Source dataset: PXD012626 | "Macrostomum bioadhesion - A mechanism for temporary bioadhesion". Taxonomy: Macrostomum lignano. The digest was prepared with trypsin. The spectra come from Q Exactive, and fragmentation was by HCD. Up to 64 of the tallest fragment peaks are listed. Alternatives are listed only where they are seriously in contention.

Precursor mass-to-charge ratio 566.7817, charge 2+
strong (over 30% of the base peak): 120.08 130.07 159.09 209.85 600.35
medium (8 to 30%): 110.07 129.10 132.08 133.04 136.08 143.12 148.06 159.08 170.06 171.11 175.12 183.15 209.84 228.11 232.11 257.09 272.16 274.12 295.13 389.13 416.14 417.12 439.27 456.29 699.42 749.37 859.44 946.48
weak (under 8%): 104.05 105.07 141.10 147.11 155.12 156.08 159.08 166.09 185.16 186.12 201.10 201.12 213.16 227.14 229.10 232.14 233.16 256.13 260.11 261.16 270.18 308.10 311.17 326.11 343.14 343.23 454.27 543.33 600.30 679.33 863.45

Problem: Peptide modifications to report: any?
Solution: Yes, record carbamidomethylation on C3.

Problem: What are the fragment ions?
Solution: imm. C(cam) (133.04) | imm. W (159.09) | y1 (175.12) | b2 (274.12) | b3-H2O (416.14) | y4-NH3 (439.27) | y4 (456.29) | y5 (543.33) | y6 (600.35) | y7 (699.42) | y8 (859.44) | y9 (946.48)

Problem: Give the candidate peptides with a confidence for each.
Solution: WSC(+57.02)VGSPLAR [99%]

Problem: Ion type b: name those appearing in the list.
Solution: b2.